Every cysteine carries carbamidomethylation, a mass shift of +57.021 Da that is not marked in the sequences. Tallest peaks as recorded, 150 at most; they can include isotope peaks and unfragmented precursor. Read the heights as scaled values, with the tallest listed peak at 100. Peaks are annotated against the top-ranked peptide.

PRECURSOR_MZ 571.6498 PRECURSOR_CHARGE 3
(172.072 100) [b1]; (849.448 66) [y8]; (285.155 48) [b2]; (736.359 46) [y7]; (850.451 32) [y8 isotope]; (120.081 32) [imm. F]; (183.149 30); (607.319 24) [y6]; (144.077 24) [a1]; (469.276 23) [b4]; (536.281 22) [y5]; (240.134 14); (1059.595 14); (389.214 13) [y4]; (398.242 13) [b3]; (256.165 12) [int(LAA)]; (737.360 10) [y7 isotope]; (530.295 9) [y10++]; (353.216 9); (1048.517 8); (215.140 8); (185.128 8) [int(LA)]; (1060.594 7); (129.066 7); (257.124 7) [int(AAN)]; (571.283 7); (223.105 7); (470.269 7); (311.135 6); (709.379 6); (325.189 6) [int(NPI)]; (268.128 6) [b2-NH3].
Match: (carb)-QLLAANPILEAFGNAK 90%
Elemental formula: C77H125N21O23; Calculated mass: 1711.9257 Da; Mass error: +1.1 ppm; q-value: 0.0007; Protein match: Myosin motor domain-containing protein (NEMVEDRAFT_v1g49907, A8DVY7); Protein's organism: Nematostella vectensis; Precursor neutral mass: 1711.928 Da

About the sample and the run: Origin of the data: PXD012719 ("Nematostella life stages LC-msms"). The analysed material came from Nematostella vectensis. Peptides were generated by digestion with trypsin. Setup: Q Exactive, HCD.